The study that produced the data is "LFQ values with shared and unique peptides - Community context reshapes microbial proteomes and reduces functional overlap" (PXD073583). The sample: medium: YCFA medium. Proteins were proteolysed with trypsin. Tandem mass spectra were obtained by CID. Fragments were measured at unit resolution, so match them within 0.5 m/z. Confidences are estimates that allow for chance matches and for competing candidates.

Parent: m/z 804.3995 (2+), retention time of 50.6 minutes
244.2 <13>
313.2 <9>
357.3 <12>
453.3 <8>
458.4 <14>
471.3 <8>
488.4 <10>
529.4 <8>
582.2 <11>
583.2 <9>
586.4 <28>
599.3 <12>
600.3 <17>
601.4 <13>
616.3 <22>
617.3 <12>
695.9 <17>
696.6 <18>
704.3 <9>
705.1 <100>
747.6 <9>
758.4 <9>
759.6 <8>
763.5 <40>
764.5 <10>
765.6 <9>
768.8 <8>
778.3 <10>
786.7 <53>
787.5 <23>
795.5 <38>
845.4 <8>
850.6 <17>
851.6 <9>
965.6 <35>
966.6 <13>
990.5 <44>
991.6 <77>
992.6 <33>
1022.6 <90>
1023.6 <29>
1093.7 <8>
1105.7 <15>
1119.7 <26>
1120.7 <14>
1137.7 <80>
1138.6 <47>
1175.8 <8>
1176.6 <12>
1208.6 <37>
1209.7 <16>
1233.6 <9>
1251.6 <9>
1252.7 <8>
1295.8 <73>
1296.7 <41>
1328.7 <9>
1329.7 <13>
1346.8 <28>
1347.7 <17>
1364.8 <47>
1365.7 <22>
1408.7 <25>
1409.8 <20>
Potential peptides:
- AQLSADGN[Deamidated]SFSATLPK	near certain, 99%
PTMs: deamidation on N8
Elemental formula: C69H110N18O26
Calculated monoisotopic mass: 1606.7839 Da
Matched intensity: 69%
Bond coverage: 14 of 15
Source protein: non-reducing end alpha-L-arabinofuranosidase (SAMN02745229_01022, A0A1M5WEP8)
Observed mass: 1606.784 Da
Order taken from the database: P15-K16
Assignments:
244.2 <13> y2
313.2 <9> b3
357.3 <12> y3
453.3 <8> b5-H2O
458.4 <14> y4
471.3 <8> b5
488.4 <10> unassigned
529.4 <8> y5
582.2 <11> unassigned
583.2 <9> unassigned
586.4 <28> b6
599.3 <12> unassigned
600.3 <17> unassigned
601.4 <13> unassigned
616.3 <22> y6
617.3 <12> unassigned
695.9 <17> unassigned
696.6 <18> unassigned
704.3 <9> unassigned
705.1 <100> y14 2+
747.6 <9> unassigned
758.4 <9> b8
759.6 <8> unassigned
763.5 <40> y7
764.5 <10> y7 M+1
765.6 <9> unassigned
768.8 <8> y15 2+
778.3 <10> unassigned
786.7 <53> unassigned
787.5 <23> unassigned
795.5 <38> precursor-H2O 2+
845.4 <8> b9
850.6 <17> y8
851.6 <9> y8 M+1
965.6 <35> y9
966.6 <13> y9 M+1
990.5 <44> unassigned
991.6 <77> unassigned
992.6 <33> unassigned
1022.6 <90> y10
1023.6 <29> y10 M+1
1093.7 <8> unassigned
1105.7 <15> unassigned
1119.7 <26> y11-H2O
1120.7 <14> y11-H2O M+1
1137.7 <80> y11
1138.6 <47> y11 M+1
1175.8 <8> unassigned
1176.6 <12> unassigned
1208.6 <37> y12
1209.7 <16> y12 M+1
1233.6 <9> b13-H2O
1251.6 <9> b13
1252.7 <8> b13 M+1
1295.8 <73> y13
1296.7 <41> y13 M+1
1328.7 <9> unassigned
1329.7 <13> unassigned
1346.8 <28> b14-H2O
1347.7 <17> b14-H2O M+1
1364.8 <47> b14
1365.7 <22> b14 M+1
1408.7 <25> y14
1409.8 <20> y14 M+1